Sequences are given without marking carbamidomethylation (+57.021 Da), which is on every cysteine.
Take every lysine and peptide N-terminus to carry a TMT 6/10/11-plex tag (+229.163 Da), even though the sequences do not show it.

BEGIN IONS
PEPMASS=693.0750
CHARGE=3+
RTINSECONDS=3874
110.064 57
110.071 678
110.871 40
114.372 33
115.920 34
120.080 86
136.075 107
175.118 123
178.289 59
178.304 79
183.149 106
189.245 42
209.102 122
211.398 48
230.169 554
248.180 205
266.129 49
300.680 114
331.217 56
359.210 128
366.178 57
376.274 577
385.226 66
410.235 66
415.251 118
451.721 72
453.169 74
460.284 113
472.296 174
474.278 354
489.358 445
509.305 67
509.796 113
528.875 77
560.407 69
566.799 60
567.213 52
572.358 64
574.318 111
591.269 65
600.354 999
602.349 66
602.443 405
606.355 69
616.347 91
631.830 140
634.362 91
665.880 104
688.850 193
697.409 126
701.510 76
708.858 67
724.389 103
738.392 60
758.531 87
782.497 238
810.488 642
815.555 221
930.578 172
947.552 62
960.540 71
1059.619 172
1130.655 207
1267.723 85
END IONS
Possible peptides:
1. ELQPIHAEDGGVLLK 0.99
Theoretical neutral mass: 2076.1985 Da; Matched intensity: 74%; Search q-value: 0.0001; From protein: Serine/threonine-protein kinase RIO1 (Riok1, Q922Q2); Position in protein: 28-42; Species: Mus musculus; Precursor neutral mass: 2076.203 Da
Peak assignments: Imm-H (110.07), HA internal (209.10), tag ion (230.17), a1 (331.22), b1 (359.21), y1 (376.27), HAED internal (453.17), b2 (472.30), b6²⁺ (474.28), y2 (489.36), b7²⁺ (509.80), a3 (572.36), b8²⁺ (574.32), b3 (600.35), y3 (602.44), b9²⁺ (631.83), y10²⁺ (634.36), b11²⁺ (688.85), b4 (697.41), y4 (701.51), b12²⁺ (738.39), y5 (758.53), a5 (782.50), b5 (810.49), y6 (815.56), y7 (930.58), b6 (947.55), y8 (1059.62), y9 (1130.66), y10 (1267.72)

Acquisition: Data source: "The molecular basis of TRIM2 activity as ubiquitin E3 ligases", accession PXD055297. Species listed for the study: Homo sapiens and Mus musculus. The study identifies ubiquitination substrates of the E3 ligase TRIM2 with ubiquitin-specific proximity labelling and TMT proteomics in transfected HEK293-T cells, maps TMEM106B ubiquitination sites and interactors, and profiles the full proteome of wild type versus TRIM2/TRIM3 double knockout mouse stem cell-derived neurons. The sample: method: TMT isobaric labelling, high pH reversed-phase fractionation, nanoLC-MS/MS DDA; fraction: fraction 11. Proteins were cut into peptides with trypsin. Fragmentation: HCD.